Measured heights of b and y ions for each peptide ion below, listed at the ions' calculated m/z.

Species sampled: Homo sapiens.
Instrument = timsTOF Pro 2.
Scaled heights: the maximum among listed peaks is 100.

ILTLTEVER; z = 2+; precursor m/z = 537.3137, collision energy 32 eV
* (328.223 20) = b3
* (403.230 20) = y3
* (532.273 29) = y4
* (633.320 100) = y5
* (746.404 57) = y6
* (847.452 45) = y7
* (960.536 31) = y8

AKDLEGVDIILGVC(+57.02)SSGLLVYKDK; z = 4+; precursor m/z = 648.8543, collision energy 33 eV
* (553.298 65) = y4
* (614.314 100) = b6
* (713.383 56) = b7
* (769.916 60) = y14++
* (828.410 53) = b8
* (829.427 60) = b16++
* (935.556 90) = y8
* (941.494 67) = b9
* (1054.578 6) = b10
* (1109.620 38) = y10

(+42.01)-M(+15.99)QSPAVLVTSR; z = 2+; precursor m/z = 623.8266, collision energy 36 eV
* (262.151 85) = y2
* (318.112 81) = b2
* (363.199 64) = y3
* (405.144 51) = b3
* (462.267 66) = y4
* (502.197 65) = b4
* (573.234 80) = b5
* (575.351 44) = y5
* (672.302 87) = b6
* (674.420 66) = y6
* (745.457 56) = y7
* (842.509 100) = y8
* (884.455 50) = b8
* (929.541 60) = y9
* (1057.600 48) = y10

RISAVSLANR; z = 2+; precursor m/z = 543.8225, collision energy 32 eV
* (360.199 52) = y3
* (527.330 53) = b5
* (560.315 52) = y5
* (614.362 65) = b6
* (659.383 100) = y6
* (727.446 26) = b7
* (730.421 37) = y7
* (798.483 60) = b8
* (817.453 58) = y8
* (912.526 67) = b9
* (930.537 74) = y9

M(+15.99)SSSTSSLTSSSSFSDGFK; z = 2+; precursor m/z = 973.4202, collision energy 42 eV
* (235.075 36) = b2
* (409.139 73) = b4
* (466.230 86) = y4
* (553.262 73) = y5
* (597.218 51) = b6
* (787.362 100) = y7
* (797.335 78) = b8
* (874.394 65) = y8
* (961.426 76) = y9
* (985.414 94) = b10
* (1048.458 47) = y10
* (1149.506 76) = y11
* (1262.590 67) = y12
* (1349.622 37) = y13
* (1436.654 49) = y14

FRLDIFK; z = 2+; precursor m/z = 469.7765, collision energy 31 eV
* (294.181 36) = y2
* (417.261 47) = b3
* (532.288 100) = b4
* (645.372 82) = b5
* (791.477 42) = y6
* (792.440 33) = b6

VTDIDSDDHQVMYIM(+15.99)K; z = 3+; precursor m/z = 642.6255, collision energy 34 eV
* (316.150 91) = b3
* (590.778 100) = y9++
* (691.808 39) = y11++
* (701.336 36) = y5
* (749.321 73) = y12++
* (800.404 31) = y6
* (863.377 79) = y14++
* (913.900 59) = y15++
* (928.463 39) = y7
* (1065.522 16) = y8

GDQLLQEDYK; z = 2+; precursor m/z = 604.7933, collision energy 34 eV
* (301.114 43) = b3
* (310.176 36) = y2
* (414.198 4) = b4
* (554.246 100) = y4
* (682.304 28) = y5
* (795.388 63) = y6
* (908.472 44) = y7
* (1036.531 20) = y8